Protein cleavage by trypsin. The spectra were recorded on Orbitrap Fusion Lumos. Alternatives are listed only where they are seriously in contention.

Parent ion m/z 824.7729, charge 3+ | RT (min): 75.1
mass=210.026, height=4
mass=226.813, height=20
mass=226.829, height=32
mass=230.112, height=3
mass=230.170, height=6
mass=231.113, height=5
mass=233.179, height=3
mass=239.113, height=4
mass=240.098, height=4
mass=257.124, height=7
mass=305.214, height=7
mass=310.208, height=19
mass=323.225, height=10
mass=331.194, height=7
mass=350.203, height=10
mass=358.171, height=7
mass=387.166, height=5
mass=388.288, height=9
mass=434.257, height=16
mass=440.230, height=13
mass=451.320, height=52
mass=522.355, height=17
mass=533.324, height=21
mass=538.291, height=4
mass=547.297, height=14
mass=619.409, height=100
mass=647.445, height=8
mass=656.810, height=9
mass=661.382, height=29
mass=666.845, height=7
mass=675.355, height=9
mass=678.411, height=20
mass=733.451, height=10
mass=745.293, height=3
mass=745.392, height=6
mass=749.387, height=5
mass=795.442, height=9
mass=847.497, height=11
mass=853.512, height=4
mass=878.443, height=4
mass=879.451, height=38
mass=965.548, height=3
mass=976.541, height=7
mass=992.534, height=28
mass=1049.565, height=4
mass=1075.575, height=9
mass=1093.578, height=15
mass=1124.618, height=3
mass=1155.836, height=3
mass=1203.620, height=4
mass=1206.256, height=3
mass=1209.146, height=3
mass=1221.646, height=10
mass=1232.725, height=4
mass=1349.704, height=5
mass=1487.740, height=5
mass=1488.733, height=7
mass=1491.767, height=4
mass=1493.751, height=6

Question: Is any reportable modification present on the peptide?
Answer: Yes; a TMTpro tag on the N-terminus, dioxidation on W4 and a TMTpro tag on K15.

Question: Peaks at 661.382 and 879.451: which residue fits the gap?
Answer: Here the gap is 218.069, a match for tryptophan (W) with dioxidation with its residue mass of 218.069.

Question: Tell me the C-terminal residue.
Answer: Lysine, symbol K.

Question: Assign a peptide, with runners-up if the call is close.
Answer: (+304.21)-EVQW(+31.99)LTQQFENNPAK(+304.21), probability 90%

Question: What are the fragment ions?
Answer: y3 = 619.41 | y1 = 451.32 | b4 = 879.45 | b3 = 661.38 | b5 = 992.53 | b2 = 533.32 | y3 2+ = 310.21 | y2 = 522.36 | b1 = 434.26 | b6 = 1093.58 | y5 = 847.50 | y4 = 733.45 | b7 = 1221.65 | b6-H2O = 1075.58 | whole tag = 305.21 | y6 = 976.54 | internal QQ = 257.12 | internal TQQ = 358.17 | b8 = 1349.70 | b7-H2O = 1203.62 | internal TQ = 230.11

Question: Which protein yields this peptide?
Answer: oxoglutarate dehydrogenase (succinyl-transferring) (sucA, Q6MJP2), residues 140 to 154.

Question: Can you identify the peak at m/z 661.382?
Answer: Peak m/z 661.382 -> b3: the first 3 residues (EVQ), charge 1+.